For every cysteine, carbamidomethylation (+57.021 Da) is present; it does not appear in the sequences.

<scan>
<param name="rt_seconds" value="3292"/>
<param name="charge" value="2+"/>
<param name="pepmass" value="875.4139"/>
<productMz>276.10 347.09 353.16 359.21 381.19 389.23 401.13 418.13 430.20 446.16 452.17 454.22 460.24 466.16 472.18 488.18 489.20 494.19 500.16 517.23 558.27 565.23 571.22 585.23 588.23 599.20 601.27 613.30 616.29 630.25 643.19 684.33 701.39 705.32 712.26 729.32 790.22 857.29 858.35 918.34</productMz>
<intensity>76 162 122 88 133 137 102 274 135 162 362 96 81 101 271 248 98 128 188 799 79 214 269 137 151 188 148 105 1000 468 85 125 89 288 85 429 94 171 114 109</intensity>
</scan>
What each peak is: no assignments
Proposed sequence: not identified

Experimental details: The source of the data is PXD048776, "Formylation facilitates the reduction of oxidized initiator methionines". The sample originates from Escherichia coli. The study asks how formylation or acetylation of initiator methionines affects their oxidation and their enzymatic reduction by methionine sulfoxide reductases. These two runs appear to be in vitro assays of a formylated MobB N-terminal substrate reduced by MsrA or by MsrB. Sample conditions: method: C18 nanoLC, Orbitrap Fusion Lumos, positive mode, DDA CID. The peptides come from proteins digested with trypsin. Fragmented using CID. Low-resolution MS/MS; allow 0.5 m/z on fragment masses.